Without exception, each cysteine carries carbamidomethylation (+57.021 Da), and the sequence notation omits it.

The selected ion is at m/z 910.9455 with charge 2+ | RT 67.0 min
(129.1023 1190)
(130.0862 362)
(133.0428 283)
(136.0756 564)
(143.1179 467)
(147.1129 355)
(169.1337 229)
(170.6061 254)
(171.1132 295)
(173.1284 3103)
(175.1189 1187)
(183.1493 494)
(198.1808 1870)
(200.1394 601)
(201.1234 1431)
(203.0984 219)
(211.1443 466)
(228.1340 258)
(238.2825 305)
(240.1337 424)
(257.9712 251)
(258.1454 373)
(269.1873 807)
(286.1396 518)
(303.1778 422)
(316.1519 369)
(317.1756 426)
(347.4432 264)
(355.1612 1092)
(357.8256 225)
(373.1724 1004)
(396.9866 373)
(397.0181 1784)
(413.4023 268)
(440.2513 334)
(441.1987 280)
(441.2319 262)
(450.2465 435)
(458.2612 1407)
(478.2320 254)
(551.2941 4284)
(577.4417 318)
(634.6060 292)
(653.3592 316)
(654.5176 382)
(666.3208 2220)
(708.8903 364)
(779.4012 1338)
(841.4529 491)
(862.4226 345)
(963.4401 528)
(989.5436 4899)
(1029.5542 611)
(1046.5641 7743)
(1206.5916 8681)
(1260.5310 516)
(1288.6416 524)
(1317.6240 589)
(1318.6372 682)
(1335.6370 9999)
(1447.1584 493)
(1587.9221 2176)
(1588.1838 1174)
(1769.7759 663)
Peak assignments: 175.12 [y1 +R]; 303.18 [y3 +GA]; 450.25 [y4 +F]; 551.29 [y5 +T]; 666.32 [y6 +D]; 779.40 [y7 +L]; 989.54 [y9 +PL]; 1046.56 [y10 +G]; 1206.59 [y11 +C]; 1335.64 [y12 +E]; 201.12 [b2 +SL]; 316.15 [b3 +D]; 373.17 [b4 +G]; 1317.62 [y12-18]; 355.16 [b4-18]; 173.13 [a2]; 143.12 [GI-28 internal]; 171.11 [GI internal]; 183.15 [PL-28 internal]; 211.14 [PL internal]; 286.14 [LDG internal]; 133.04 [imm. C(cam)]; 1318.64 [y12-18 iso1]
What it could be: {"SLDGIECGPLLDTFGAR": "99%"}
Mass error: -0.6 ppm; Share of listed intensity explained: 69%; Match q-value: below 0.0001; Residues the ladder does not order: S1-L2, P9-L10, G15-A16

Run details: The sample was taken from Schistosoma mansoni. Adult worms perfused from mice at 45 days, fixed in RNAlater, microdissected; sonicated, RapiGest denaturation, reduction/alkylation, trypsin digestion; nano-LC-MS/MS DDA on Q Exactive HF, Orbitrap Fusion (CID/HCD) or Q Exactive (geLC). Experimental condition: material: esophageal fragment; time: adult, 45 days after mouse infection. Proteins were cut into peptides with trypsin.